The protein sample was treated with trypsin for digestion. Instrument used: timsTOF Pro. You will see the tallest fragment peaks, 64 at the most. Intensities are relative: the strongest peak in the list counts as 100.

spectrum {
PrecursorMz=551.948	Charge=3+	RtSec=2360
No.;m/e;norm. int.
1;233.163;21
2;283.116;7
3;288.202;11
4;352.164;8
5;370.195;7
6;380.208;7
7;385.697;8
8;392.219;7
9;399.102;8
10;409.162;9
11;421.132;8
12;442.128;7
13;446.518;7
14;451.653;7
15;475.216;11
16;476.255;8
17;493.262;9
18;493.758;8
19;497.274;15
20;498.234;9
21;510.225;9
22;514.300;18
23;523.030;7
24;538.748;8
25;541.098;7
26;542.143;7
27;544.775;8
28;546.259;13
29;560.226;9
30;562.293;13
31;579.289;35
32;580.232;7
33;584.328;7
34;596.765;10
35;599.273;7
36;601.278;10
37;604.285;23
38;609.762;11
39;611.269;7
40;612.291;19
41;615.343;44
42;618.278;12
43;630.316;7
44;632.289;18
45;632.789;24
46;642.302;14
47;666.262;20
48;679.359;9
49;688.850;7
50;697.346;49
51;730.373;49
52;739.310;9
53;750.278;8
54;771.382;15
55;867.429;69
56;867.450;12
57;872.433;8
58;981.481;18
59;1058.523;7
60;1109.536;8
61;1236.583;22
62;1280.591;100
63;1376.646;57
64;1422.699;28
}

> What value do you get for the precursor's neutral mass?
1652.822 Da [(m/z − 1.00728) × 3].

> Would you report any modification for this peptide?
No reportable modification.

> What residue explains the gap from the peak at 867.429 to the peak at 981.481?
Difference 114.052, in line with asparagine (N) (residue mass 114.043).

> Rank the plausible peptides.
- IFIGNQNHDTPELR (near certain)

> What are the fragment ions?
233.163: a2
288.202: y2
497.274: y4-NH3
514.300: y4
546.259: y9-H2O(2+)
612.291: y10(2+)
615.343: y5
632.289: y11-NH3(2+)
632.789: y11-NH3(2+) isotope
697.346: y12(2+)
730.373: y6
867.429: y7
981.481: y8
1109.536: y9
1280.591: y11
1376.646: y12-NH3